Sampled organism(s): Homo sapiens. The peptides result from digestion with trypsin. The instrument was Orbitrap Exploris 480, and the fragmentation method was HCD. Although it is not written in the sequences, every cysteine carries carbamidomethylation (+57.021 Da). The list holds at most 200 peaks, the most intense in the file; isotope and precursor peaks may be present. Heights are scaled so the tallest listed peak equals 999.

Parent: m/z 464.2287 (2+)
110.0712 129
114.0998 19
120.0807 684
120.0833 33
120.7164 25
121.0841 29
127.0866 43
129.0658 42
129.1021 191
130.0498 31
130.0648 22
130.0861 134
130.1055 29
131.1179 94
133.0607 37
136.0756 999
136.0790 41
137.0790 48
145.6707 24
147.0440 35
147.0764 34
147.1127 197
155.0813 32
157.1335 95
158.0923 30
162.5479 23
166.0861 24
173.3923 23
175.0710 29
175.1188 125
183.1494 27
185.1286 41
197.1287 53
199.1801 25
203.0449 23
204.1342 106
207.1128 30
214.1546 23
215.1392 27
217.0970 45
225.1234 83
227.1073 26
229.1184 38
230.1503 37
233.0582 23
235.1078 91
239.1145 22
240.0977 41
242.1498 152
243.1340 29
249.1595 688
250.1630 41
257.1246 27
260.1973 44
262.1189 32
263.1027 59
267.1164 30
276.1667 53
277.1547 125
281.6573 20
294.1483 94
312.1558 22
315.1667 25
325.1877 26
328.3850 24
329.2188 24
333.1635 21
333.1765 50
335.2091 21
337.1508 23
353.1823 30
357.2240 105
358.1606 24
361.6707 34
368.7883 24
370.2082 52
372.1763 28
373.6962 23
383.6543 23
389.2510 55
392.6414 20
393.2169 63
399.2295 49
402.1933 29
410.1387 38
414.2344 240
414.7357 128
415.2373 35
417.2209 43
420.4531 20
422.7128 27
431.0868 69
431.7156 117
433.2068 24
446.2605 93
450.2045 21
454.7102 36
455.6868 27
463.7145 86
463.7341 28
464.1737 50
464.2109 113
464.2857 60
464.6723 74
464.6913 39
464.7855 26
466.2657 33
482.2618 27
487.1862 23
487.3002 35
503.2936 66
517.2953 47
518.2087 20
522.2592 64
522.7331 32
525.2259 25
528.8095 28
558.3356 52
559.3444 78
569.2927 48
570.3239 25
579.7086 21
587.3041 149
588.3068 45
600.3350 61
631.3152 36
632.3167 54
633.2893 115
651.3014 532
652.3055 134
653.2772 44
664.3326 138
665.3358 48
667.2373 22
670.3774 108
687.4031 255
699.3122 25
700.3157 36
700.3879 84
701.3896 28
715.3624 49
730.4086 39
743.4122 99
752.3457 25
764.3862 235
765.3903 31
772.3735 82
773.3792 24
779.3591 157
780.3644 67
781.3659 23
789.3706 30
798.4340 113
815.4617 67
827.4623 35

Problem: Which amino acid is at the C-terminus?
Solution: Lysine (K).

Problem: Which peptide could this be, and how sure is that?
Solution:
1. YLEEVM(+15.99)K (0.99)

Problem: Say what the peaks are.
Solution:
136.0756 imm(Y)
249.1595 a_2
651.3014 y_5
764.3862 y_6
147.1127 y_1
129.1021 y_1-H2O
587.3041 y_5-CH4SO
130.0861 y_1-NH3
652.3055 y_5 13C
277.1547 b_2
633.2893 y_5-H2O
294.1483 y_2
700.3879 y_6-CH4SO
522.2592 y_4
393.2169 y_3
137.0790 imm(Y) 13C
588.3068 y_5-CH4SO 13C
250.1630 a_2 13C
230.1503 y_2-CH4SO
765.3903 y_6 13C
372.1763 internal LEE
701.3896 y_6-CH4SO 13C
358.1606 internal EEV
329.2188 y_3-CH4SO
Probable second peptide in the scan: IQQIIEGK (2+, m/z 464.78): y_2 204.1342, b_2 242.1498, y_3 333.1765, b_3 370.2082, y_4 446.2605, y_5 559.3444, y_6 687.4031, y_7 815.4617